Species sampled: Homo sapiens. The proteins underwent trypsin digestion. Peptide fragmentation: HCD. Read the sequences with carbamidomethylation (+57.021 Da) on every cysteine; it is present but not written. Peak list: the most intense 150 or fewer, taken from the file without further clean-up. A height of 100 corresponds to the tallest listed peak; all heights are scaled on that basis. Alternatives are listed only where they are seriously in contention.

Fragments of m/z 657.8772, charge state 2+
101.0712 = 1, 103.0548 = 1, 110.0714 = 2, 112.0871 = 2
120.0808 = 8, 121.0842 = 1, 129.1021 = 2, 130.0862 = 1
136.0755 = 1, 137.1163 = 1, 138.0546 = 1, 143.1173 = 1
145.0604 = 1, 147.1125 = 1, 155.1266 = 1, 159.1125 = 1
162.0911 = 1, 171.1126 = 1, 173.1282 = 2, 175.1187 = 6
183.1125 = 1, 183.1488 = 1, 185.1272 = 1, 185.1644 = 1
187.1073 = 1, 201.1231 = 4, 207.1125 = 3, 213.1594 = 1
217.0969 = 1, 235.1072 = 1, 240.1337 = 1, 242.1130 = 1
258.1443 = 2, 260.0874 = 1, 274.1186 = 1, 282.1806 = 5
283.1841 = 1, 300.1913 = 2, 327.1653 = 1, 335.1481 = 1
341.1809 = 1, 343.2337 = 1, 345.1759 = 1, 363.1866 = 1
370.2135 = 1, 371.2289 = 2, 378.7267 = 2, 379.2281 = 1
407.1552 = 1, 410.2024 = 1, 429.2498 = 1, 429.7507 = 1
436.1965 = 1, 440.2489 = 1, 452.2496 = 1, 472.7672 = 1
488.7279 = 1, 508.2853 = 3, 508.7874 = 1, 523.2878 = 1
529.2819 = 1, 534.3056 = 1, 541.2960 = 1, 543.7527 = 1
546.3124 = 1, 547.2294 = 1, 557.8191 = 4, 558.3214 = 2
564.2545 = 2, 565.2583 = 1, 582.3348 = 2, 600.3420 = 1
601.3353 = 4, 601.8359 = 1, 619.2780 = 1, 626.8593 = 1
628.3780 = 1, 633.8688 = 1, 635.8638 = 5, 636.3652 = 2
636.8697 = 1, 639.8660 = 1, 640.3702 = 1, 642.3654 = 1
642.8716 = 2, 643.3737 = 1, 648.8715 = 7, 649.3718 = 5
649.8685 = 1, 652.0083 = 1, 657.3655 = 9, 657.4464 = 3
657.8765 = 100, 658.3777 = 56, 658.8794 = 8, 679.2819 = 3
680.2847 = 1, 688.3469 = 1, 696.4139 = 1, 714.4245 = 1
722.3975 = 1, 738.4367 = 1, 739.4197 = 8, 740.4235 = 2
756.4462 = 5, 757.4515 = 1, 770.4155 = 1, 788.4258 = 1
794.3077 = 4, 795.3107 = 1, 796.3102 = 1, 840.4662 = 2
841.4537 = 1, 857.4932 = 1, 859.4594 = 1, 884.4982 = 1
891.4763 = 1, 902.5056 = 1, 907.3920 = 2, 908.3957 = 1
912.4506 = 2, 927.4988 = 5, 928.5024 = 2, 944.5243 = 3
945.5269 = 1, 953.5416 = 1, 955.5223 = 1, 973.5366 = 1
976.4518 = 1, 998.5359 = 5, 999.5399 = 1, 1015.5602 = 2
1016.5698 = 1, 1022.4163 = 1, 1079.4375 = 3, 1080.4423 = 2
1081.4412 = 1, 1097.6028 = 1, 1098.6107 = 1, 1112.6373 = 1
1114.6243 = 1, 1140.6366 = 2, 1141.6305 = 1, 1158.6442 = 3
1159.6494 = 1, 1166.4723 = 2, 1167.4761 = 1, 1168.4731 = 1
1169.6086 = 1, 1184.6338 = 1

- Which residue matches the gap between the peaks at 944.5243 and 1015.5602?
  The separation is 71.0359, consistent with alanine (A) at residue mass 71.0371.

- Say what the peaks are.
  657.8765 p²⁺; 658.3777 p²⁺ isotope; 739.4197 y6-NH3; 658.8794 p²⁺ 2nd isotope; 648.8715 p-H2O²⁺; 175.1187 y1; 756.4462 y6; 282.1806 b3-H2O; 649.3718 p-H2O²⁺ isotope; 927.4988 y8-NH3; 998.5359 y9-NH3; 201.1231 b2; 601.3353 y11²⁺; 557.8191 y10²⁺; 944.5243 y8; 508.2853 y9²⁺; 378.7267 y6²⁺; 740.4235 y6-NH3 isotope; 1015.5602 y9; 840.4662 y7-NH3; 258.1443 int. SVA; 300.1913 b3; 1140.6366 b11; 582.3348 int. PISQR; 928.5024 y8-NH3 isotope; 173.1282 a2; 371.2289 b4; 112.0871 Imm-R-NH3; 558.3214 y10²⁺ isotope; 999.5399 y9-NH3 isotope; 601.8359 y11²⁺ isotope; 757.4515 y6 isotope; 649.8685 p-H2O²⁺ 2nd isotope; 857.4932 y7; 1141.6305 b11 isotope; 529.2819 y4-NH3; 472.7672 y8²⁺; 1184.6338 y11-NH3; 187.1073 int. SV; 945.5269 y8 isotope; 1097.6028 y10-NH3; 429.2498 y7²⁺; 508.7874 y9²⁺ isotope; 1016.5698 y9 isotope; 101.0712 Imm-Q; 183.1125 b2-H2O; 283.1841 b3-H2O isotope; 370.2135 y6-NH3²⁺; 171.1126 int. VA; 546.3124 y4; 159.1125 int. SV-CO; 343.2337 a4; 642.3654 y5-NH3; 1114.6243 y10; 541.2960 b6-H2O; 345.1759 int. SVAS; 379.2281 y6²⁺ isotope; 429.7507 y7²⁺ isotope; 1112.6373 a11; 240.1337 int. SVA-H2O; 738.4367 y6-H2O; 1098.6107 y10-NH3 isotope; 440.2489 b5-H2O; 143.1173 int. VA-CO

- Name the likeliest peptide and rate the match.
  LSVASTPISQRR
Probability correct: 0.99
Other possibilities: none

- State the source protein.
  Nucleolar and spindle-associated protein 1 (NUSAP1, Q9BXS6), residues 239 to 250.

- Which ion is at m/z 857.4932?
  m/z 857.4932, ion y7, the last 7 residues (TPISQRR), charge 1+.